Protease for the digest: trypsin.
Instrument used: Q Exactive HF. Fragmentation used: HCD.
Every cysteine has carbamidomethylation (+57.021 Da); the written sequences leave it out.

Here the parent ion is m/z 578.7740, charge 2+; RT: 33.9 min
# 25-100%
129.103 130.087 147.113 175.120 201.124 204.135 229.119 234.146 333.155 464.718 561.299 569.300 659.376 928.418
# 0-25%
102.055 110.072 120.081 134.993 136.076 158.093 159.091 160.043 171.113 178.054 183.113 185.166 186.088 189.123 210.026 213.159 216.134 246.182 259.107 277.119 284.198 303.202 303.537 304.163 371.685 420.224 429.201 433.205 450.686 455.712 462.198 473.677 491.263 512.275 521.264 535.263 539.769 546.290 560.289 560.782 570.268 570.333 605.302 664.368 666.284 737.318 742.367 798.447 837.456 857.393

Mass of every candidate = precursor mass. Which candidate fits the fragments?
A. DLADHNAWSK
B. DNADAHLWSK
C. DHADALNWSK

Option A: DLADHNAWSK. Matching the b and y ions to the spectrum gives 16 for A, 6 for B and 6 for C.

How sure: near certain
What each peak is: 110.072 immonium H | 129.103 y1-18 | 130.087 y1-17 | 147.113 y1 | 158.093 int. NA-28 | 159.091 immonium W | 186.088 int. NA | 201.124 a2 | 216.134 y2-18 | 229.119 b2 | 234.146 y2 | 371.685 y6^2 | 420.224 y3 | 429.201 y7^2 | 455.712 y8-18^2 | 462.198 b8^2 | 464.718 y8^2 | 491.263 y4 | 521.264 y9^2 | 570.268 precursor-17^2 | 605.302 y5 | 666.284 b6 | 737.318 b7 | 742.367 y6 | 857.393 y7 | 928.418 y8